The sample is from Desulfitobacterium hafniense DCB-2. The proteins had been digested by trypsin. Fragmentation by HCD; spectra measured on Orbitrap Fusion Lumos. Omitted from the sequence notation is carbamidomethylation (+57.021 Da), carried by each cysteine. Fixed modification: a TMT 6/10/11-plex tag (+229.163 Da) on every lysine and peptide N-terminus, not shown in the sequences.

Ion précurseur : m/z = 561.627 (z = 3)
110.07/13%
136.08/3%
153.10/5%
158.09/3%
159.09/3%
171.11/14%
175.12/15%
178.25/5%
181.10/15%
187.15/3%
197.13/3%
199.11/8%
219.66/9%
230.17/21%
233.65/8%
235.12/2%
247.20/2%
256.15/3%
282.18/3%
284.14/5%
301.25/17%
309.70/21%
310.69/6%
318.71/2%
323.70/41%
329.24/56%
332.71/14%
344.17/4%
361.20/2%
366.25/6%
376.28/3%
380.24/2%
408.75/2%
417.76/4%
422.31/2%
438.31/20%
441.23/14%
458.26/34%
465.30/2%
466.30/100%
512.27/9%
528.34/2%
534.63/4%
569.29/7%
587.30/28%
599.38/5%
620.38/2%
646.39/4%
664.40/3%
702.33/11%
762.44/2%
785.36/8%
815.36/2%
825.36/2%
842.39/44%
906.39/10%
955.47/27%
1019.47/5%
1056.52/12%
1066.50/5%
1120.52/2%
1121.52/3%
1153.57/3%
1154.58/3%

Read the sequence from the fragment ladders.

The precursor, m/z 561.627 with charge state 3+, has neutral mass 1681.859 Da.

Reading from the C-terminal end, the y series starts at water plus a proton (19.018):
y1 175.12: +156.10 = R
y2 361.20: +186.08 = W
y3 458.26: +97.06 = P
y4 587.30: +129.04 = E
y5 702.33: +115.03 = D
y7 906.39: +204.06 = a gap that fits G + M(+15.99) (order open)
y8 1019.47: +113.08 = L/I
y9 1120.52: +101.05 = T
Step from the final y ion to the whole peptide (MH+): 562.35 = a gap of unknown composition

Reading from the N-terminal end, the b series starts at a proton (1.007):
b1 329.24: +328.23 = V with the terminal +229.16
b2 466.30: +137.06 = H
b4 664.40: +198.10 = a gap that fits P + T (order open)

Across the two ladders, b 466.30 to the complement of y 1120.52: 97.05 = P

That gives VHPTL{204.06}DEPWR; these steps do not settle the rest. L stands for leucine or isoleucine, which have the same mass.

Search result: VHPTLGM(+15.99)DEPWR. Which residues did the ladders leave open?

204.06: GM(+15.99), 204.057 by calculation
The peptide's calculated mass is 1681.845 Da.

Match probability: 99%
Labelled peaks:
m/z 466.30: b2
m/z 329.24: b1
m/z 842.39: y7-CH4SO
m/z 323.70: b4-H2O^2
m/z 458.26: y3
m/z 587.30: y4
m/z 955.47: y8-CH4SO
m/z 230.17: whole tag
m/z 438.31: a2
m/z 301.25: a1
m/z 181.10: int. PT-H2O
m/z 175.12: y1
m/z 332.71: b4^2
m/z 171.11: int. LG
m/z 441.23: y3-NH3
m/z 110.07: imm H
m/z 1056.52: y9-CH4SO
m/z 702.33: y5
m/z 906.39: y7
m/z 785.36: y6-CH4SO
m/z 199.11: int. PT
m/z 233.65: b2^2
m/z 569.29: y4-H2O
m/z 284.14: int. PW
m/z 1019.47: y8
m/z 646.39: b4-H2O
m/z 344.17: y2-NH3
m/z 417.76: b6^2
m/z 256.15: int. PW-CO
m/z 282.18: b3^2
m/z 1154.58: y10-CH4SO M+1
m/z 1121.52: y9 M+1
m/z 1153.57: y10-CH4SO
m/z 158.09: y1-NH3
m/z 664.40: b4
m/z 159.09: imm W
m/z 361.20: y2
m/z 235.12: int. HP
m/z 1120.52: y9
m/z 380.24: b5-H2O^2
m/z 408.75: b6-H2O^2